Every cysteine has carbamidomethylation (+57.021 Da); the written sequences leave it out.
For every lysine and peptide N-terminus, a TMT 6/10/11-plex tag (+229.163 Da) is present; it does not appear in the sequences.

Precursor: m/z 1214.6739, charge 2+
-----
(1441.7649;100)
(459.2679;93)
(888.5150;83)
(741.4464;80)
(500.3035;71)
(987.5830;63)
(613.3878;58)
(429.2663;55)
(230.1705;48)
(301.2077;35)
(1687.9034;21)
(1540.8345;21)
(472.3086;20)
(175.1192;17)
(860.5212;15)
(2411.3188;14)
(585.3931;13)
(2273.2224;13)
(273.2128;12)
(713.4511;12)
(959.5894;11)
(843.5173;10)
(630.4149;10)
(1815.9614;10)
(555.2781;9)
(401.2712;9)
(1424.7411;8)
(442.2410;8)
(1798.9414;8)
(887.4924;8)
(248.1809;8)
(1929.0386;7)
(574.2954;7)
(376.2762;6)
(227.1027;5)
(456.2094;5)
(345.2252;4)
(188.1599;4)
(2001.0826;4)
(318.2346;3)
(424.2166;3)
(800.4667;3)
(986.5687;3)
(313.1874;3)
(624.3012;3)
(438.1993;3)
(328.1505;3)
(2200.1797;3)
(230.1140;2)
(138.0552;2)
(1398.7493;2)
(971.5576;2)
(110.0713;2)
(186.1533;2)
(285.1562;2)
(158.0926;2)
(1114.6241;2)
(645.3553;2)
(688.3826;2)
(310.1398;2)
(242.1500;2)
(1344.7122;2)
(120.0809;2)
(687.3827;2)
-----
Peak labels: 175.1192 -> y1 +R | 345.2252 -> y3 +GL | 459.2679 -> y4 +N | 574.2954 -> y5 +D | 687.3827 -> y6 +L | 800.4667 -> y7 +L | 887.4924 -> y8 +S | 986.5687 -> y9 +V | 1114.6241 -> y10 +Q | 1344.7122 -> y12 +ET | 1441.7649 -> y13 +P | 1540.8345 -> y14 +V | 1687.9034 -> y15 +F | 1815.9614 -> y16 +Q | 1929.0386 -> y17 +L | 301.2077 -> b1 +A | 429.2663 -> b2 +Q | 500.3035 -> b3 +A | 613.3878 -> b4 +L | 741.4464 -> b5 +Q | 888.5150 -> b6 +F | 987.5830 -> b7 +V | 158.0926 -> y1-NH3 | 442.2410 -> y4-NH3 | 1424.7411 -> y13-NH3 | 1798.9414 -> y16-NH3 | 273.2128 -> a1 | 401.2712 -> a2 | 472.3086 -> a3 | 585.3931 -> a4 | 713.4511 -> a5 | 860.5212 -> a6 | 959.5894 -> a7 | 227.1027 -> internal PE | 230.1140 -> internal TQ | 242.1500 -> internal LQ | 285.1562 -> internal NGL | 310.1398 -> internal PET-H2O | 313.1874 -> internal QAL | 328.1505 -> internal PET | 456.2094 -> internal PETQ | 555.2781 -> internal PETQV | 120.0809 -> imm F | 230.1705 -> cleaved tag
Top hit: AQALQFVPETQVSLLDNGLR 0.99
Formula: C105[13C]4H179N28[15N]O33
Theoretical neutral mass: 2427.3325 Da
Bond coverage: 17 of 19
Source protein: Cytochrome b-c1 complex subunit 1, mitochondrial (UQCRC1, P31930)
Taxon: Homo sapiens
Neutral mass: 2427.333 Da
Cleavage: one end was not made by the enzyme
Order taken from the database: E9-T10, G18-L19

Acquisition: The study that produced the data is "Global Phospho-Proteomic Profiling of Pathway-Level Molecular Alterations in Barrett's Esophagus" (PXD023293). The sample under study is from Homo sapiens. Sample details: material: esophageal biopsy; multiplexed: Barrett's esophagus, paired adjacent normal and non-Barrett's control biopsies. The digestion used trypsin. These spectra were measured on Q Exactive HF-X. Where isotope peaks gave a fragment's charge, it was converted to its singly charged m/z.